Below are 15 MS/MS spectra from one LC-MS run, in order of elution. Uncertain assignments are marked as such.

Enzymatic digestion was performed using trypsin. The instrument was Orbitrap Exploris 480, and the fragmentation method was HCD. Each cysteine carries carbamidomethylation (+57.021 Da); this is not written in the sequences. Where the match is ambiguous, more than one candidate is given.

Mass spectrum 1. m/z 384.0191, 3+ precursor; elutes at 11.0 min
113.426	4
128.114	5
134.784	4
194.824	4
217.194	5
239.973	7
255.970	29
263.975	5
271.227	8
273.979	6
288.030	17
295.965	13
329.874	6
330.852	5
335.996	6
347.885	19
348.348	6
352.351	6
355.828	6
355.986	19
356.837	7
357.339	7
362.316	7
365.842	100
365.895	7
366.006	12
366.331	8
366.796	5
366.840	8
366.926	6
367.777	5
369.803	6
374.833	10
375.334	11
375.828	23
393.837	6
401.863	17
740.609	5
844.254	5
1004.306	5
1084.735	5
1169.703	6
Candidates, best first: not identified

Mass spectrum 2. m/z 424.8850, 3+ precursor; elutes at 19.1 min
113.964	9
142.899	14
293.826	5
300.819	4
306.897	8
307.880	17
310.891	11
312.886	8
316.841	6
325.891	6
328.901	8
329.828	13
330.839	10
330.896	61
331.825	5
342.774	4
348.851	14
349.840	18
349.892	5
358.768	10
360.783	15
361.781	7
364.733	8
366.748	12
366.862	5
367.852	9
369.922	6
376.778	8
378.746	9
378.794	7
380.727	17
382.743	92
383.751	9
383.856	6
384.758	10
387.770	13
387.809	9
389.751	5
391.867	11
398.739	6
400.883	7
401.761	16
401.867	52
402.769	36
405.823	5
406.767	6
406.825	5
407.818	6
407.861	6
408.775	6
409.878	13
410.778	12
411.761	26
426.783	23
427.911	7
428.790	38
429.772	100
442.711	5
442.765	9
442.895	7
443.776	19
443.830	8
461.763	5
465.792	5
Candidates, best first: no confident match

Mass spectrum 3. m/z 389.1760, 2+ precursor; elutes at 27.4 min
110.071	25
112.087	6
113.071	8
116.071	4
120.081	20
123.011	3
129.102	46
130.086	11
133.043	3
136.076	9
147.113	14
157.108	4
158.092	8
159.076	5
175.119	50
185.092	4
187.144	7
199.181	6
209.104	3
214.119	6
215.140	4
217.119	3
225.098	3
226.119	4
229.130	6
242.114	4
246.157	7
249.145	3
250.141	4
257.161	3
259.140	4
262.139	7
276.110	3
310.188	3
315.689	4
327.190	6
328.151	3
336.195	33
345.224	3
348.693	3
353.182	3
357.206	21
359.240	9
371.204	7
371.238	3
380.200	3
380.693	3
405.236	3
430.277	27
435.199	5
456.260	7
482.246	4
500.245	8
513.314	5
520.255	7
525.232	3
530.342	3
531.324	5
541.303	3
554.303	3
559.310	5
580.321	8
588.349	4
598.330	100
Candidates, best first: no peptide assigned

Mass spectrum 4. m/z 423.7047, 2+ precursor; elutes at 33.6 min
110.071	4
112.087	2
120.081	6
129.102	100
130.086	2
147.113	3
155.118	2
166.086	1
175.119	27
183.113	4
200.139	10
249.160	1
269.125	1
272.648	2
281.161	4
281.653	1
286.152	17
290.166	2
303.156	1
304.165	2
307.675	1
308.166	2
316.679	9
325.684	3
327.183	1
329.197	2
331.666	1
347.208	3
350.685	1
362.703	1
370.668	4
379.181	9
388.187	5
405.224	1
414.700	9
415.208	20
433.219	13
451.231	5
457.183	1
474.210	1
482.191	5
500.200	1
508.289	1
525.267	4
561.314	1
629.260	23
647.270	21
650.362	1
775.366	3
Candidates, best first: unknown

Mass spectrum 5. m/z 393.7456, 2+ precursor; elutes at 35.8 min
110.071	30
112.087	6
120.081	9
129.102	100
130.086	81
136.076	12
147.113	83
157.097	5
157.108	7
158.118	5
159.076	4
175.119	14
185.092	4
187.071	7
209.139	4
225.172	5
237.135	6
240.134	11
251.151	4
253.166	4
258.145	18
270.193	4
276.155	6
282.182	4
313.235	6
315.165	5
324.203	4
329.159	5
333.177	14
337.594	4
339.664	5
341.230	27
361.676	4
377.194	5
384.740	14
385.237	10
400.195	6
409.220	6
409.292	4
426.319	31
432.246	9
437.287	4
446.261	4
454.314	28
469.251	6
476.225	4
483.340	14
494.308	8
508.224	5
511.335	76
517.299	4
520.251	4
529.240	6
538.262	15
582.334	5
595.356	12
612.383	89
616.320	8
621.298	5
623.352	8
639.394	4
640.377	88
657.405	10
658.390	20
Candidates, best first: unknown

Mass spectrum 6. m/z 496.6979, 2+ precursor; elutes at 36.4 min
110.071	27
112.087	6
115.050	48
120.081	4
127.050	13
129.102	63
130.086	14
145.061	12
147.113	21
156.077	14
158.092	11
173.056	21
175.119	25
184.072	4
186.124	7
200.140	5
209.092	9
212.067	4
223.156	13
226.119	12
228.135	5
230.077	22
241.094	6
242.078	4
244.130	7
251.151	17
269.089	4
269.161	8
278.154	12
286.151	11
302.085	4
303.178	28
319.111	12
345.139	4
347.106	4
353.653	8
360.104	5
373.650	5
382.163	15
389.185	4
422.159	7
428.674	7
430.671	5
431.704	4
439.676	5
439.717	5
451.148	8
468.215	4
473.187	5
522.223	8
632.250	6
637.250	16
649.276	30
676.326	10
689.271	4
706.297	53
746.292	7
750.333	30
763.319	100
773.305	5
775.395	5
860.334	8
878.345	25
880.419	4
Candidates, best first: not identified

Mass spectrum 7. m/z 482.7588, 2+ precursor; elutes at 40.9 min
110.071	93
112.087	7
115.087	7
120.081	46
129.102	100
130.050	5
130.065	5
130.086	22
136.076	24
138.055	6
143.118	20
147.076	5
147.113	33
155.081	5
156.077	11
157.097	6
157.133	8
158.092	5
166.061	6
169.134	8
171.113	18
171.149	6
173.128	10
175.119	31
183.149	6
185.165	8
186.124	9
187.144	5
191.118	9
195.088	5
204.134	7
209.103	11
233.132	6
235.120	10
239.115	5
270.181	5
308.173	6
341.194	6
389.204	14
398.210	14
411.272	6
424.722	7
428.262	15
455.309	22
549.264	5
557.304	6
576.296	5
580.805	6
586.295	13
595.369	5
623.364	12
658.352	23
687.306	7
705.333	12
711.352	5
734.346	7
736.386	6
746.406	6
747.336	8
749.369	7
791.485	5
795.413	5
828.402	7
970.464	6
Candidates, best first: {"FATQEQIK": 0.45}
Ions assigned: [(120.081, "imm(F)"), (129.102, "y1-H2O"), (130.086, "y1-NH3"), (147.113, "y1"), (191.118, "a2"), (687.306, "b6-H2O"), (705.333, "b6"), (746.406, "y6")]

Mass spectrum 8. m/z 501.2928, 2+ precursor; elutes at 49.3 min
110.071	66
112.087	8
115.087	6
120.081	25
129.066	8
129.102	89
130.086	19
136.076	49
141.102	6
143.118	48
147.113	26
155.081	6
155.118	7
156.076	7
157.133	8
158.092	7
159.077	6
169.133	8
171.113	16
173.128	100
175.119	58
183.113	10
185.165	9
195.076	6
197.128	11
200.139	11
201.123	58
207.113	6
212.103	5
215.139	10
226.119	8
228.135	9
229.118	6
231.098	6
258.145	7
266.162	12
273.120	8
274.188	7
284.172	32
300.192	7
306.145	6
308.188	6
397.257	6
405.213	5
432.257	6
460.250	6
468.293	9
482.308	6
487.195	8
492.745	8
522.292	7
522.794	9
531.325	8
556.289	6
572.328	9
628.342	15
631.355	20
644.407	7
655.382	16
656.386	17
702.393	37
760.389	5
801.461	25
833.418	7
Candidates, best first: {"SLVAYAIHK": 0.99}
Ions assigned: [(110.071, "imm(H)"), (129.102, "y1-H2O"), (130.086, "y1-NH3"), (136.076, "imm(Y)"), (143.118, "internal VA-CO"), (147.113, "y1"), (171.113, "internal VA"), (173.128, "a2"), (183.113, "b2-H2O"), (201.123, "b2"), (266.162, "y2-H2O"), (284.172, "y2"), (300.192, "b3"), (306.145, "internal AYA"), (397.257, "y3"), (405.213, "internal VAYA"), (468.293, "y4"), (631.355, "y5"), (702.393, "y6"), (801.461, "y7")]

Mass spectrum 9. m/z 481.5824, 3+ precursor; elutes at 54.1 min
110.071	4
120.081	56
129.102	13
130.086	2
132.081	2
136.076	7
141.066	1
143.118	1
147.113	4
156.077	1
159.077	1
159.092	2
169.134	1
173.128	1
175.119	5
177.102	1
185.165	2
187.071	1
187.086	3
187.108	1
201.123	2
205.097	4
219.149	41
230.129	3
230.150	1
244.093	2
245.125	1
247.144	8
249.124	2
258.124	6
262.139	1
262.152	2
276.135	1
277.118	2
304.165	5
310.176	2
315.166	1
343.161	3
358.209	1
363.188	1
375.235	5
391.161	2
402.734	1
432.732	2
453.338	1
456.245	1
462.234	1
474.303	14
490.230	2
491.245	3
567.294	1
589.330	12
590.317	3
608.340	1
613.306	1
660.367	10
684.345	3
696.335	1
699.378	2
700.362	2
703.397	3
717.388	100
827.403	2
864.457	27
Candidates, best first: {"LKDGAVYEAWYK": 0.75}
Ions assigned: [(129.102, "y1-H2O"), (130.086, "y1-NH3"), (136.076, "imm(Y)"), (147.113, "y1"), (159.092, "imm(W)"), (310.176, "y2"), (567.294, "y4"), (696.335, "y5")]
Probable second peptide in the scan: VFGADVISR (2+), giving y1 175.119, b2 247.144, y2 262.152, b3 304.165, y3 375.235, y4 474.303, b5 490.230, y5 589.330, y6 660.367, y7 717.388, y8 864.457

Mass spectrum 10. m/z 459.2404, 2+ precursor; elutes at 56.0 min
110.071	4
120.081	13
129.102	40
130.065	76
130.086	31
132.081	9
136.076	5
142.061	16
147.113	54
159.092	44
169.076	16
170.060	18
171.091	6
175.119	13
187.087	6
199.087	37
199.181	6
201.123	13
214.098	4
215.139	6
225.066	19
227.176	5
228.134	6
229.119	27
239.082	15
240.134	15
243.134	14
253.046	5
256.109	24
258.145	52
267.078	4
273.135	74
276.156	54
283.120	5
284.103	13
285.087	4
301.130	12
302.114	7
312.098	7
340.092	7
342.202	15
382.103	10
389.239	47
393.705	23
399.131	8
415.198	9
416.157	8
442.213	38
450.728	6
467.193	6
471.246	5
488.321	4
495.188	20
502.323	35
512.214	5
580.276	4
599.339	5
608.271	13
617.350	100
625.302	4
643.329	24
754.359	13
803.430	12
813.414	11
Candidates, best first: {"NWDIIEK": 0.98}
Ions assigned: [(129.102, "y1-H2O"), (130.086, "y1-NH3"), (147.113, "y1"), (159.092, "imm(W)"), (199.181, "internal II-CO"), (201.123, "internal DI-CO"), (215.139, "internal IE-CO"), (227.176, "internal II"), (229.119, "internal DI"), (243.134, "internal IE"), (258.145, "y2-H2O"), (273.135, "a2"), (276.156, "y2"), (283.120, "b2-H2O"), (284.103, "b2-NH3"), (301.130, "b2"), (302.114, "internal WD"), (342.202, "internal DII"), (389.239, "y3"), (393.705, "y6-NH3(2+)"), (399.131, "b3-NH3"), (415.198, "internal WDI"), (416.157, "b3"), (450.728, "p-NH3(2+)"), (471.246, "internal DIIE"), (502.323, "y4"), (512.214, "b4-NH3"), (599.339, "y5-H2O"), (617.350, "y5"), (625.302, "b5-NH3"), (803.430, "y6")]

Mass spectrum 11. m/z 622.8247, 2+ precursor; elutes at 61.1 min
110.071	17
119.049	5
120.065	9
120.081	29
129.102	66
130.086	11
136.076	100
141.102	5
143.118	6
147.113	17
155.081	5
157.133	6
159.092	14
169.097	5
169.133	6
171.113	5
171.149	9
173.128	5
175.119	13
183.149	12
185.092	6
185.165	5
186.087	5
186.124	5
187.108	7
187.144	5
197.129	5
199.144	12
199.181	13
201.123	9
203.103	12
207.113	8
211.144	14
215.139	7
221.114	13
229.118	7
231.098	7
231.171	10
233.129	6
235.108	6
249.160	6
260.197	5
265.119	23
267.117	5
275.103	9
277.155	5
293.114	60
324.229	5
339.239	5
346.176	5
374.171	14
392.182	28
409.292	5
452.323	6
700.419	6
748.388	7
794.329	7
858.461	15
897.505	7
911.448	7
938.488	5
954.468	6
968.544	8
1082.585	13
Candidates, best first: unassigned

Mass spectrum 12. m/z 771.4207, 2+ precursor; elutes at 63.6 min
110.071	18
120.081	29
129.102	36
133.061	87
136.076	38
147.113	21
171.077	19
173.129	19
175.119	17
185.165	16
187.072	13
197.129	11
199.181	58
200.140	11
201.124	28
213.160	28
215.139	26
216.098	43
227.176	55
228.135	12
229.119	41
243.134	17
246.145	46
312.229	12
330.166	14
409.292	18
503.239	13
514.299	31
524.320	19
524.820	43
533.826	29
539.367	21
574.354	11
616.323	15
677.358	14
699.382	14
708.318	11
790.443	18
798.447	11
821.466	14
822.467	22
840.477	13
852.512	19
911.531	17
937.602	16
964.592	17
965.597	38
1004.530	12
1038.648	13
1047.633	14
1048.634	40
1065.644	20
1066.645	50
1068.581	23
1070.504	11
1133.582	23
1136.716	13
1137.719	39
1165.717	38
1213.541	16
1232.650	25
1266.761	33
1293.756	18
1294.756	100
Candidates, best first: {"EGMLTVIVGQPNVGK": 0.80}
Ions assigned: [(129.102, "y1-H2O"), (147.113, "y1"), (187.072, "b2"), (514.299, "y5"), (699.382, "y7"), (798.447, "y8"), (911.531, "y9")]

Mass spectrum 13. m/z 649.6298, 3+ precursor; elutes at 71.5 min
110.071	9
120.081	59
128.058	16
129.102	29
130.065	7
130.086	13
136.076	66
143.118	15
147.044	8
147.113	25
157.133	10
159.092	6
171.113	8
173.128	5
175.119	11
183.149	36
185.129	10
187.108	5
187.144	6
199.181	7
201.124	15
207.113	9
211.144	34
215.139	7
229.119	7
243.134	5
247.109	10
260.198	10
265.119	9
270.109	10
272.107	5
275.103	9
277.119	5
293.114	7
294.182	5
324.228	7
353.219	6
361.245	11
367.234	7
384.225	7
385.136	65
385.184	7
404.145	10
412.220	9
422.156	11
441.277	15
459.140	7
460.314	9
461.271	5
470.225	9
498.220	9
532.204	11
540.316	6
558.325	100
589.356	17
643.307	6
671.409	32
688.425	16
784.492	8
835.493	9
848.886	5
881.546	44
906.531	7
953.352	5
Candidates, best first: none found

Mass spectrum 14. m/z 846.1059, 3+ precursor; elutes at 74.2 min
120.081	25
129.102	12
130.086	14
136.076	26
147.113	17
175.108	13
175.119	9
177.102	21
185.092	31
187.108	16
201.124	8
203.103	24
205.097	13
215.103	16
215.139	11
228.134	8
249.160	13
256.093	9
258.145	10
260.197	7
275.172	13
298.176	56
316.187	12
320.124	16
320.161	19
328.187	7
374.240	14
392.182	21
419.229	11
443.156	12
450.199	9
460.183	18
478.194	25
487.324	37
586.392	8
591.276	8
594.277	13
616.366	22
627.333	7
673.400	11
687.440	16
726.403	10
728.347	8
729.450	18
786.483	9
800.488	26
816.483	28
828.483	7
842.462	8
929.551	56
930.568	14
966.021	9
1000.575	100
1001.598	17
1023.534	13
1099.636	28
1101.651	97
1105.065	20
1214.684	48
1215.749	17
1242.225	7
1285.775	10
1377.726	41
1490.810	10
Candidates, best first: {"DVIYDEFINRENEIITGLVQR": 0.90}
Ions assigned: [(120.081, "imm(F)"), (136.076, "imm(Y)"), (175.119, "y1"), (187.108, "a2"), (215.103, "b2"), (328.187, "b3"), (673.400, "y6"), (786.483, "y7"), (966.021, "y16(2+)"), (1023.534, "y17(2+)"), (1105.065, "y18(2+)")]

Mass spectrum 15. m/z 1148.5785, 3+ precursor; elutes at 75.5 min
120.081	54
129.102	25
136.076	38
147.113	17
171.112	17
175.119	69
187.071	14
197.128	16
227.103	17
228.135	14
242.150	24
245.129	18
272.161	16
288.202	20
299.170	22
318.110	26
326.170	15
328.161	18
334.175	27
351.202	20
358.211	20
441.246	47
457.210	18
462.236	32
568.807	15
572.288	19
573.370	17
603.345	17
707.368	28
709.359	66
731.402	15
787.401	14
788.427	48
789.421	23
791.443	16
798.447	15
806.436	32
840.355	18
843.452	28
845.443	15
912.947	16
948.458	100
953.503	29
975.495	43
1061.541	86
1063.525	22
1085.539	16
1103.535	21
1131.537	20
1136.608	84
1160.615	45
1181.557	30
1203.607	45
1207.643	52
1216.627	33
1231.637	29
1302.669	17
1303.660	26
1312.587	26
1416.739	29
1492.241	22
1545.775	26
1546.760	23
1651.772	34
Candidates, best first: {"YGIQPDIMIGCVGGGSNYAGLIAPFFGDKLQGK": 0.60}
Ions assigned: [(120.081, "imm(F)"), (129.102, "y1-H2O"), (136.076, "imm(Y)"), (147.113, "y1"), (334.175, "b3"), (462.236, "b4"), (568.807, "y10(2+)"), (573.370, "y5"), (787.401, "b7"), (1136.608, "y10"), (1207.643, "y11"), (1546.760, "y30-H2O(2+)")]